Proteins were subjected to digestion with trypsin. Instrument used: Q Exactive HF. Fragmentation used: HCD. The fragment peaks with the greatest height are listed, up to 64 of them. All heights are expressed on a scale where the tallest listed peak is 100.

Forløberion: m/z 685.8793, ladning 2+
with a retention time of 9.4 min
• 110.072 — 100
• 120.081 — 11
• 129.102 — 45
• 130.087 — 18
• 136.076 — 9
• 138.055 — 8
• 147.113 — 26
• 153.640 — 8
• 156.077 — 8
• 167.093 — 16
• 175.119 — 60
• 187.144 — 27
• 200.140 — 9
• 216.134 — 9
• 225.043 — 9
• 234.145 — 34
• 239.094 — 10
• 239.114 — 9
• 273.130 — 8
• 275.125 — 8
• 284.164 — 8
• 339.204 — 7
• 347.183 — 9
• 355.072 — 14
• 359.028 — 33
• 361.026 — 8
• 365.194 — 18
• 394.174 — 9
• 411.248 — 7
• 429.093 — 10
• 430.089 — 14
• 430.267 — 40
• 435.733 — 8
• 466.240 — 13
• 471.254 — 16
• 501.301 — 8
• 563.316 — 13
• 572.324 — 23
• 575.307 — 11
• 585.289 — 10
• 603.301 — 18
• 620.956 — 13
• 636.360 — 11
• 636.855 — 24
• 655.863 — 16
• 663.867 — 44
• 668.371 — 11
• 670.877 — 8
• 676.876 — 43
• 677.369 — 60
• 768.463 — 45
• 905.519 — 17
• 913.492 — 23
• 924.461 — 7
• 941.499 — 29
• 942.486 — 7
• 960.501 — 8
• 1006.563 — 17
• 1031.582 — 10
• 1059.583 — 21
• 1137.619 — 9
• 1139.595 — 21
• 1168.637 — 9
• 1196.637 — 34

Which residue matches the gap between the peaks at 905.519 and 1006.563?
A residue mass of 101.048, that of threonine (T), matches the observed gap of 101.044.

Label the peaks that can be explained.
* 110.072 = imm. H
* 677.369 = precursor-NH3++
* 129.102 = y(1)-H2O
* 768.463 = y(8)
* 676.876 = precursor-H2O++
* 430.267 = y(4)
* 234.145 = y(2)
* 941.499 = b(9)
* 147.113 = y(1)
* 572.324 = y(11)++
* 130.087 = y(1)-NH3
* 603.301 = b(5)
* 365.194 = b(3)
* 905.519 = y(9)
* 1006.563 = y(10)
* 471.254 = b(9)++
* 563.316 = y(11)-H2O++
* 466.240 = b(4)
* 575.307 = a(5)
* 585.289 = b(5)-H2O
* 239.114 = HT internal
* 216.134 = y(2)-H2O
* 200.140 = a(2)
* 1137.619 = b(11)
* 347.183 = b(3)-H2O
* 435.733 = b(8)++
* 501.301 = y(5)
* 339.204 = PVAA internal

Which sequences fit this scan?
NLHTHPVAAPVSK
Certainty: 0.99
Alternative assignments: none

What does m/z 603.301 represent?
mz=603.301; ion=b(5); description=the first 5 residues (NLHTH), charge 1+

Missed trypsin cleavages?
None.

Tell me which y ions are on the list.
y1, y2, y4, y5, y8, y9, y10 and y11.